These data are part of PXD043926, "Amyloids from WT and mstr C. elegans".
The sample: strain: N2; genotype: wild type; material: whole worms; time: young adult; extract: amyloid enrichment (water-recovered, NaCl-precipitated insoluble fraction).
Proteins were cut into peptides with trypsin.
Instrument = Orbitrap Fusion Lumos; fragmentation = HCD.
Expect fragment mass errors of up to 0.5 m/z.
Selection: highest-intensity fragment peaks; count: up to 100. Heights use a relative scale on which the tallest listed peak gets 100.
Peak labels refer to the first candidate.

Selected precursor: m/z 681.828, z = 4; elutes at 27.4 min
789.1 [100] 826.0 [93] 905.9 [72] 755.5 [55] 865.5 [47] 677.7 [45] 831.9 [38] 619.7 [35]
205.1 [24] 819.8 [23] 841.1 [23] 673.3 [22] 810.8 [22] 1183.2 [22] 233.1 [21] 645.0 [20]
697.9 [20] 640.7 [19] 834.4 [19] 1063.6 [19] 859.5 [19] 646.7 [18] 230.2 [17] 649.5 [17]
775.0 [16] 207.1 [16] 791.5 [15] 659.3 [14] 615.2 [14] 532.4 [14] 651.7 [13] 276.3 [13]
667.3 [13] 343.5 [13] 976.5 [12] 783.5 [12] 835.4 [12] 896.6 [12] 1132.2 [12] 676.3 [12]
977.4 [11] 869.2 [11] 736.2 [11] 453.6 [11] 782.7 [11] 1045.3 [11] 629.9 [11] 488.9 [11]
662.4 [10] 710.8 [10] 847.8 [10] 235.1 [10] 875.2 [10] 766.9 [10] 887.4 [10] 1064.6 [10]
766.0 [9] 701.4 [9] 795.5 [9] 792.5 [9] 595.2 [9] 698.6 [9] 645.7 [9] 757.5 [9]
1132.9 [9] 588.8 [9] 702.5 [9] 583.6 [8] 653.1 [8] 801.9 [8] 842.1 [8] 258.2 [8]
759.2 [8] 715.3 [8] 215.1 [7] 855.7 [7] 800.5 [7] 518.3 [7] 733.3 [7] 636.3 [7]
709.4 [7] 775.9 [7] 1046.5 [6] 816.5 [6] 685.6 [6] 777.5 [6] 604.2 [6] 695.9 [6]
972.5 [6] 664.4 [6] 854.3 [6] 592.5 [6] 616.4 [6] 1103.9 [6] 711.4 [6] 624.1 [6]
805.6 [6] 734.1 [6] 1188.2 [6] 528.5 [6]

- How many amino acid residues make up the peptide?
  Length: 25 residues.

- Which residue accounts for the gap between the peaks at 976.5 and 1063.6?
  The observed gap, 87.1, agrees with the residue mass of serine (S), 87.0.

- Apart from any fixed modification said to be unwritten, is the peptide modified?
  No modifications to list.

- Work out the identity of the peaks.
  276.3  y2 +EK
518.3  y4 +LE
733.3  y6 +SK
905.9  y8 +AT
976.5  y9 +A
1063.6  y10 +S
710.8  y13++ +EDL
810.8  y15++ +AQ
1132.2  y21++
755.5  y21+++
789.1  y22+++ +T
233.1  b2 +MT
653.1  b12++
258.2  y2-H2O
816.5  y7-H2O
215.1  b2-H2O
205.1  a2
588.8  b11++ or y11++
646.7  y12++ or y5
766.0  b14-H2O++ or y14-H2O++
775.0  b14++ or y14++
834.4  y7 or a8
865.5  y24+++ or y16-H2O++
677.7  p-H2O++++
1064.6  y10 13C

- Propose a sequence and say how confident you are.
  MTQTGDDLDKAQEDLSAATSKLEEK
Match confidence: very high, 99%

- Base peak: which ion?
  The signal at m/z 789.1 corresponds to y22+++, namely the last 22 residues (TGDDLDKAQEDLSAATSKLEEK), charge 3+.